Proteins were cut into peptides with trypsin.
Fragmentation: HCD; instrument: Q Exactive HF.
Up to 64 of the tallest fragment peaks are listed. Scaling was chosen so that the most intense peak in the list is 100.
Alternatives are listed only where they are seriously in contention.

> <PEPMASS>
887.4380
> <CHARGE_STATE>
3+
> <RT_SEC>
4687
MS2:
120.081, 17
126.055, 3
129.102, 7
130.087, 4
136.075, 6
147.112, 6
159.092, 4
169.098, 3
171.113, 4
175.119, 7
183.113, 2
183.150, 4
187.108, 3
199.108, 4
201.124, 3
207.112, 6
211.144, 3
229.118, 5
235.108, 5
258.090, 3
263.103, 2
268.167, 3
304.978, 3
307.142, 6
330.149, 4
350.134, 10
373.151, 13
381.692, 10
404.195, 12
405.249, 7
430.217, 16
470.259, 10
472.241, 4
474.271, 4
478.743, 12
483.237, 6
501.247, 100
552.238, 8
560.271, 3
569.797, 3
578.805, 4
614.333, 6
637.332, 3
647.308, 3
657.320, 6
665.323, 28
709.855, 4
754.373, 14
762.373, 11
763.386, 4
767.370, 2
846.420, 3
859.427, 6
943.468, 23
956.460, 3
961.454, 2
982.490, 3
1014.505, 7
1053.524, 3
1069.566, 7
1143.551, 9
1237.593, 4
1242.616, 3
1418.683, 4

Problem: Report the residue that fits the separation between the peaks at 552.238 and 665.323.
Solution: It works out to 113.085, which fits leucine or isoleucine (L/I) (residue mass 113.084).

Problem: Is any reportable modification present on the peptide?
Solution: Yes. Modification entry: carbamidomethylation on C23.

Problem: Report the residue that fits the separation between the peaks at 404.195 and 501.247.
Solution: A difference of 97.052 is observed; it matches proline (P), residue mass 97.053.

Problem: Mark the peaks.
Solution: 120.081 is Imm-F; 129.102 is y1-H2O; 130.087 is y1-NH3; 147.112 is y1; 169.098 is int(AP); 171.113 is int(PT-CO); 183.150 is int(LP-CO); 199.108 is int(PT); 201.124 is a2; 207.112 is int(SF-CO); 211.144 is int(LP); 229.118 is b2; 235.108 is int(SF); 258.090 is int(PC[+57.0215]); 263.103 is int(FD); 307.142 is y2; 330.149 is int(PTM); 350.134 is int(SFD); 381.692 is b7 2+; 404.195 is y3; 405.249 is int(LPPP); 430.217 is b8 2+; 472.241 is y8 2+; 478.743 is b9 2+; 483.237 is y4-H2O; 501.247 is y4; 552.238 is b5; 560.271 is int(PISFD); 569.797 is b11-H2O 2+; 578.805 is b11 2+; 614.333 is y5; 637.332 is a6; 647.308 is b6-H2O; 657.320 is int(PPISFD); 665.323 is b6; 709.855 is b13 2+; 762.373 is b7; 846.420 is y7; 859.427 is b8; 943.468 is y8; 1014.505 is y9; 1069.566 is b10; 1143.551 is y10; 1242.616 is y11; 1418.683 is b13

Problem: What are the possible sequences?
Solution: LDGHELPPPISFDVEAPTMLPPC[+57.0215]K
Match confidence: 0.99

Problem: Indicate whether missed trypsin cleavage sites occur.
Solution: No missed sites.

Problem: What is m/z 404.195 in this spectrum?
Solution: The signal at m/z 404.195 is annotated y3: the last 3 residues (PCK), charge 1+.